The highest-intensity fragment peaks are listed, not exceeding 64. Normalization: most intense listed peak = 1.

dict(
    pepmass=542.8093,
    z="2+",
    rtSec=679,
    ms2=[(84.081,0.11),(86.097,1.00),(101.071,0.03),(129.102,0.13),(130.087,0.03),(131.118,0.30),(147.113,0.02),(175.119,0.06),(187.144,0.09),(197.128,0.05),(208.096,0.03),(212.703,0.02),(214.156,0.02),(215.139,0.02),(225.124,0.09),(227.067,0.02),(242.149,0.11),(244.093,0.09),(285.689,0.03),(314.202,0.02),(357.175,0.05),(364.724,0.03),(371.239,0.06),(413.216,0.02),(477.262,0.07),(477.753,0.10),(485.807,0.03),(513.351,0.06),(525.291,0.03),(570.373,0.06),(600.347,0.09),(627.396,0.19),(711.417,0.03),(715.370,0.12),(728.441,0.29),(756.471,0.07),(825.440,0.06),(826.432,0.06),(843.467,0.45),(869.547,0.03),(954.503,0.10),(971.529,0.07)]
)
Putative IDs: {"IQDTGGPIRK": "almost certain"}
Calculated mass: 1083.6037 Da
Error: +0.4 ppm
Cleavages seen: 7 of 9
Protein match: Pilus assembly protein CpaC (SAMN04488557_0452, A0A1I7MVF4)
Measured neutral mass: 1083.604 Da
Fragment ions:
86.097 imm. L/I
843.467 y8
728.441 y7
627.396 y6
129.102 y1-H2O
84.081 imm. K-NH3
242.149 b2
477.753 y9-NH3++
954.503 y9-NH3
225.124 b2-NH3
244.093 internal QD
477.262 y9-H2O++
971.529 y9
513.351 y4
570.373 y5
826.432 y8-NH3
357.175 b3
364.724 y7++
101.071 imm. Q
285.689 y5++
130.087 y1-NH3
711.417 y7-NH3
314.202 y6++
214.156 a2
147.113 y1

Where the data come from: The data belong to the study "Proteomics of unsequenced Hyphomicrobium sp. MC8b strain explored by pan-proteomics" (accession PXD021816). The origin of the sample is Hyphomicrobium sp. MC8b. The enzyme used for digestion was trypsin. Mass spectrometer: Q Exactive HF.